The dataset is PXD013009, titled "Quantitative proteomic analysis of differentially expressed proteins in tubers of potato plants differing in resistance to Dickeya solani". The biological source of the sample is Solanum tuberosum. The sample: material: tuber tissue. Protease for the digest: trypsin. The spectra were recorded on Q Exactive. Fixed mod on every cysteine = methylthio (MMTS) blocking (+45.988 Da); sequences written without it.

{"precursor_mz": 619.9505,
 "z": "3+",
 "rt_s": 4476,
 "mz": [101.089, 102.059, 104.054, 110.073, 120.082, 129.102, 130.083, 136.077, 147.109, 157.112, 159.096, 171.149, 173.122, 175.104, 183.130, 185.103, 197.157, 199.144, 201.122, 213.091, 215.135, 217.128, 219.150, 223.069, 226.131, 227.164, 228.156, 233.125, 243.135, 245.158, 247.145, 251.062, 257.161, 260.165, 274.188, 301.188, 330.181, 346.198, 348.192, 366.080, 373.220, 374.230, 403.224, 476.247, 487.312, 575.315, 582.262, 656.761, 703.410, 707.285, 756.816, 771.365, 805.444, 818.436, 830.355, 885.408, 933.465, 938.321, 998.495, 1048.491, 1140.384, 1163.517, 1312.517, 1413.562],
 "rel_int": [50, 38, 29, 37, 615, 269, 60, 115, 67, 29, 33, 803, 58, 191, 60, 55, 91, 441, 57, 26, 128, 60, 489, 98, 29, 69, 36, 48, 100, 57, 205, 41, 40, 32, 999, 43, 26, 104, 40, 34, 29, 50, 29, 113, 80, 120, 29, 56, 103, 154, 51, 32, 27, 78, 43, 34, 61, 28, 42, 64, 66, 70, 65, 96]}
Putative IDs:
1) VVFVTCDDDDKVSDVR 99%
Modifications: only the fixed ones | Elemental formula: C77H124N20O29S2 | Bond coverage: 12 of 15 | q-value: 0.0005
What each peak is:
274.188	y2+
476.247	y4+
575.315	y5+
703.410	y6+
818.436	y7+
933.465	y8+
1048.491	y9+
1163.517	y10+
582.262	y10++
1312.517	y11+
656.761	y11++
1413.562	y12+
707.285	y12++
756.816	y13++
830.355	y14++
199.144	b2+
257.161	y2-NH3+
171.149	a2+
201.122	internal-VT
219.150	internal-VF-CO
247.145	internal-VF
330.181	internal-FVT-H2O
348.192	internal-FVT
366.080	internal-TCD
120.082	immonium F